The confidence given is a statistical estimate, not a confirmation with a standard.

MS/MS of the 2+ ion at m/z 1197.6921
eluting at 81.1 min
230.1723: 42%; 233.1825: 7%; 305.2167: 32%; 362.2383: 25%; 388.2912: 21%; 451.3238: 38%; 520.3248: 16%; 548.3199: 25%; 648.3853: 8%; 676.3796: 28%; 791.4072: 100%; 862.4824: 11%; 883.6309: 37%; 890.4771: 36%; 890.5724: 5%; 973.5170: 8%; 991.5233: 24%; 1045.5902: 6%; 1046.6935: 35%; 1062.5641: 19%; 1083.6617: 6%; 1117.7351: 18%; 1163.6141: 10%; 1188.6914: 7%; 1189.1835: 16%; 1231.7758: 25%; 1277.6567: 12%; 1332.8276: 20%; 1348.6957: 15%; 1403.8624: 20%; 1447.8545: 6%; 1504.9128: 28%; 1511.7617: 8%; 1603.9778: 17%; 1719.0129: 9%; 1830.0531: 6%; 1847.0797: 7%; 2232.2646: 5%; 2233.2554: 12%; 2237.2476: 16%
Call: (+304.21)-GWQDVTATNAYK(+304.21)K(+304.21)
How sure: very high, 99%
Formula: C90[13C]21H175N21[15N]6O30
Calculated mass: 2393.3525 Da
Precursor mass error: +7.2 ppm
Explained intensity: 84%
Cleavages seen: 12 of 12
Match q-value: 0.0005
Taxon: Mus musculus
Order taken from the database: none
Peak labels: [(305.2167, "intact tag"), (362.2383, "b1"), (451.3238, "y1"), (520.3248, "a2"), (548.3199, "b2"), (648.3853, "a3"), (676.3796, "b3"), (791.4072, "b4"), (862.4824, "a5"), (883.6309, "y2"), (890.4771, "b5"), (973.5170, "b6-H2O"), (991.5233, "b6"), (1046.6935, "y3"), (1062.5641, "b7"), (1117.7351, "y4"), (1163.6141, "b8"), (1188.6914, "precursor-H2O++"), (1189.1835, "precursor-NH3++"), (1231.7758, "y5"), (1277.6567, "b9"), (1332.8276, "y6"), (1348.6957, "b10"), (1403.8624, "y7"), (1504.9128, "y8"), (1511.7617, "b11"), (1603.9778, "y9"), (1719.0129, "y10"), (1830.0531, "y11-NH3"), (1847.0797, "y11")]

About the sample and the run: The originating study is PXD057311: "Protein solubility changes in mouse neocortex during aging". The analysed material came from Mus musculus. Conditions of this sample: run type: fraction series; material: neocortex; fraction: basic pH fraction 20. The sample was digested using trypsin. Fragmentation was carried out by HCD, with Orbitrap Exploris 480 as the instrument.